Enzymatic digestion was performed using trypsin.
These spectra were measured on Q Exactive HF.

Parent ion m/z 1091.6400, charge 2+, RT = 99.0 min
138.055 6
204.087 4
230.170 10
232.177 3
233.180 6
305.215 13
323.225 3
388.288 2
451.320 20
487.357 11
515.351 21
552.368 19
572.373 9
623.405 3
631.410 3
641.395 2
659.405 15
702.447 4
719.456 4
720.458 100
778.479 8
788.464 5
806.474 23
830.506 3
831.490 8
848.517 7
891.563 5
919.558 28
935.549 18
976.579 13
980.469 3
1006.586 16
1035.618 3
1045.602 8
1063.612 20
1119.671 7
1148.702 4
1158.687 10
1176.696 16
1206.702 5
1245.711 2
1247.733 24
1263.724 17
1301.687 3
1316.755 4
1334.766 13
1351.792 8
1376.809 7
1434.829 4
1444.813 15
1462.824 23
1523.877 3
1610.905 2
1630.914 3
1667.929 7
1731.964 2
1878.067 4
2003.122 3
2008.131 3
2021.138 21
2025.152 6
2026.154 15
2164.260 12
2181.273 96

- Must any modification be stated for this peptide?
  Yes, the peptide bears a TMTpro tag on the N-terminus and a TMTpro tag on K16.

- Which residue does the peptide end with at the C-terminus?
  K = lysine.

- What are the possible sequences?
  (tmtpro)-PIGSFLGSLASQPATK(tmtpro) (99%)

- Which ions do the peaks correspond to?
  305.215  cleaved tag
451.320  y1
487.357  a2
515.351  b2
552.368  y2
572.373  b3
623.405  y3
631.410  a4
641.395  b4-H2O
659.405  b4
702.447  y4-H2O
720.458  y4
778.479  a5
788.464  b5-H2O
806.474  b5
830.506  y5-H2O
831.490  y5-NH3
848.517  y5
891.563  a6
919.558  b6
935.549  y6
976.579  b7
1006.586  y7
1035.618  a8
1045.602  b8-H2O
1063.612  b8
1119.671  y8
1148.702  a9
1158.687  b9-H2O
1176.696  b9
1206.702  y9
1245.711  y10-H2O
1247.733  b10
1263.724  y10
1316.755  b11-H2O
1334.766  b11
1376.809  y11
1434.829  a12
1444.813  b12-H2O
1462.824  b12
1523.877  y12
1610.905  y13
1630.914  b14
1667.929  y14
1731.964  b15

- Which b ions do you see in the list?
  b2, b3, b4, b5, b6, b7, b8, b9, b10, b11, b12, b14 and b15.

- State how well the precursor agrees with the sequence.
  Theoretical m/z 1091.6400; mass error 0.0 ppm.